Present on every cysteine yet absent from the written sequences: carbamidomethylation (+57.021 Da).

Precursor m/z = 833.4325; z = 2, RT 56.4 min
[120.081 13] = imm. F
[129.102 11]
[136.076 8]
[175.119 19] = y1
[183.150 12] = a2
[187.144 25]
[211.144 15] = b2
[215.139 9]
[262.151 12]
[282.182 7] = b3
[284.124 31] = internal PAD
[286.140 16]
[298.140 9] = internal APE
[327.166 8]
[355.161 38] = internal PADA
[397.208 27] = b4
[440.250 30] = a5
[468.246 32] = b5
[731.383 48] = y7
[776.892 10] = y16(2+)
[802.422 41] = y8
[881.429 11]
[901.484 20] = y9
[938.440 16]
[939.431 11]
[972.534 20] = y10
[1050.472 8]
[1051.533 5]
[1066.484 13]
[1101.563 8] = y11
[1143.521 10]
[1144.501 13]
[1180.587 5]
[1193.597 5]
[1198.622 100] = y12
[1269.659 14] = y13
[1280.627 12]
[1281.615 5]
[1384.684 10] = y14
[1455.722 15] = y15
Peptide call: LPADAPEAVAPSPGAFR [0.99]
Monoisotopic mass: 1664.8522 Da | Precursor error: -1.1 ppm | Intensity explained: 72% | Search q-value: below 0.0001 | Protein match: Hydroxymethylglutaryl-CoA synthase (mvaS, Q1D4I1) | Organism: Myxococcus xanthus | Precursor neutral mass: 1664.850 Da | Order taken from the database: P11-F16

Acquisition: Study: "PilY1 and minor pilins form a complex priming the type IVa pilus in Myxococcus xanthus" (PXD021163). The sample is from Myxococcus xanthus DK 1622. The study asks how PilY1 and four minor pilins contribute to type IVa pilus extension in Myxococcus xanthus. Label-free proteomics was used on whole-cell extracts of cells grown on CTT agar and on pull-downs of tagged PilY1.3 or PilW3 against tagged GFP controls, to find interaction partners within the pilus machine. Experimental condition: strain: DK1622 derivative. Peptides were produced with trypsin as the protease. The instrument was Q Exactive.